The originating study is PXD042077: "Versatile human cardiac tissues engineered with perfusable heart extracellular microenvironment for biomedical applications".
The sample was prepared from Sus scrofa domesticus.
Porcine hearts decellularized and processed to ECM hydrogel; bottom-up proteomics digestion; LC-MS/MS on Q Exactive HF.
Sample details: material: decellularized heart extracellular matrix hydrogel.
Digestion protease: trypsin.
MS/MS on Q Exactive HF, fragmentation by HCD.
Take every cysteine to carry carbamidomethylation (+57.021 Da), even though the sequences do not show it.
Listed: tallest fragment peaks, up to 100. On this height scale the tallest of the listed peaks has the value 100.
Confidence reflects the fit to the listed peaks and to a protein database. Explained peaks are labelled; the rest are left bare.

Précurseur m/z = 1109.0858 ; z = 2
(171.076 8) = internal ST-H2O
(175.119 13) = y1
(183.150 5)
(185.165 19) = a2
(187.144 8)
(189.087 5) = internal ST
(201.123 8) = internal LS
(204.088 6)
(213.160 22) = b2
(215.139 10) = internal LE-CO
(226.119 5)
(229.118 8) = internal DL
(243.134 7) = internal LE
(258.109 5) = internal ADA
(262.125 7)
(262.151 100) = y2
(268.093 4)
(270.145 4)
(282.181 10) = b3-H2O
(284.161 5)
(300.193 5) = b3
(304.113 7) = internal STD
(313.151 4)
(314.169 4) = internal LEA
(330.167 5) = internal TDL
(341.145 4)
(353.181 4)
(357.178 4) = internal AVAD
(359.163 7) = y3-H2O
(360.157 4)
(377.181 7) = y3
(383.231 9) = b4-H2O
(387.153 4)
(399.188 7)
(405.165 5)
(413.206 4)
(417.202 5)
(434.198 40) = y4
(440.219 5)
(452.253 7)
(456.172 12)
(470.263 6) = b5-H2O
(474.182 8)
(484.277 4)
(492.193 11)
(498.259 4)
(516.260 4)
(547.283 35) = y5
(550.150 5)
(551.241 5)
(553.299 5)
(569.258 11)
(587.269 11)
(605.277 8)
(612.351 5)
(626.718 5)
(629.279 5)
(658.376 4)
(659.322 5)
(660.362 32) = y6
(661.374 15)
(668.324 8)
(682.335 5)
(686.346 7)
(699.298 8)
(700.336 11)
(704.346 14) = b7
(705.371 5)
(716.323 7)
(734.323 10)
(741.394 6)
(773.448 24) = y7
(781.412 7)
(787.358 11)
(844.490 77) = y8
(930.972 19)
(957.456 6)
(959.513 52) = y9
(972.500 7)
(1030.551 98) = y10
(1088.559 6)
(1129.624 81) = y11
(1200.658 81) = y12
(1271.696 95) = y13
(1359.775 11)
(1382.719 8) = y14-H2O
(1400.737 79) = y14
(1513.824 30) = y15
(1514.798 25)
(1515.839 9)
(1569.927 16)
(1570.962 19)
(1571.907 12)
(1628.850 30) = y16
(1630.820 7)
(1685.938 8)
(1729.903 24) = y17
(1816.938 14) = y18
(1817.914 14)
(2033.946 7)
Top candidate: VLSTSTDLEAAVADALLLGDSR
Match confidence: confident, 99%
Modified residues: none | Share of listed intensity explained: 69% | Bond coverage: 20 of 21 | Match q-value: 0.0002 | Order not shown by the fragments: V1-L2